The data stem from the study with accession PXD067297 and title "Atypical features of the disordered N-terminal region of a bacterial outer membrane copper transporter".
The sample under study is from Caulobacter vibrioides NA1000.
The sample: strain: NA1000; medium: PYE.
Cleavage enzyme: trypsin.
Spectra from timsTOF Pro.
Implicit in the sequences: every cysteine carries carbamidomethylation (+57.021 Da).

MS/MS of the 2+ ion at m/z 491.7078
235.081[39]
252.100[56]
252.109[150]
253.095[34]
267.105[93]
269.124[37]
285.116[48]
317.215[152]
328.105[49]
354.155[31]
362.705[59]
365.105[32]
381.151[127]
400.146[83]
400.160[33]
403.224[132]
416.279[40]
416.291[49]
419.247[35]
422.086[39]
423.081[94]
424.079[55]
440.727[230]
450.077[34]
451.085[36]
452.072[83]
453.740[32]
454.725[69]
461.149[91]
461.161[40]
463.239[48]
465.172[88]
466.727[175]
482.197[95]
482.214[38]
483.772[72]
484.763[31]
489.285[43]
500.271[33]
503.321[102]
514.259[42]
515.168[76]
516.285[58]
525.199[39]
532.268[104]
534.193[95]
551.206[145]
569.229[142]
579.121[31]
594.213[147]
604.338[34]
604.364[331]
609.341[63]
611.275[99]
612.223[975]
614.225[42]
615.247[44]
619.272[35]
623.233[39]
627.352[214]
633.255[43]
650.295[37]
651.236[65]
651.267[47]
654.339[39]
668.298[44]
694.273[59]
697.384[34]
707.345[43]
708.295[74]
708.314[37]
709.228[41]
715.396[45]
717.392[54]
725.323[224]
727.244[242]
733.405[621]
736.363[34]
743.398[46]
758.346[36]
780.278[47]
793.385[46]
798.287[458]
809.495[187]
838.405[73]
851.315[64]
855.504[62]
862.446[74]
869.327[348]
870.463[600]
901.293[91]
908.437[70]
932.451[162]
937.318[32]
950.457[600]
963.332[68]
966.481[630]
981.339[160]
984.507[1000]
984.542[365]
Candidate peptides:
#1 LAADPDDHE [confident]
Chemical formula: C40H59N11O18
Calculated mass: 981.4040 Da
Matched intensity: 21%
Backbone bonds with an ion: 7 of 8
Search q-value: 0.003
Protein match: Thioredoxin (CCNA_00109, A0A0H3C5Z7)
Location: 223-231
Species: Caulobacter vibrioides
Measured neutral mass: 981.401 Da
Residues whose order the peaks leave open: H8-E9
Annotated peaks: 285.12 = y2; 400.15 = y3; 515.17 = y4; 612.22 = y5; 727.24 = y6; 798.29 = y7; 869.33 = y8; 267.11 = y2-H2O; 594.21 = y5-H2O; 780.28 = y7-H2O; 851.32 = y8-H2O; 465.17 = internal PDDH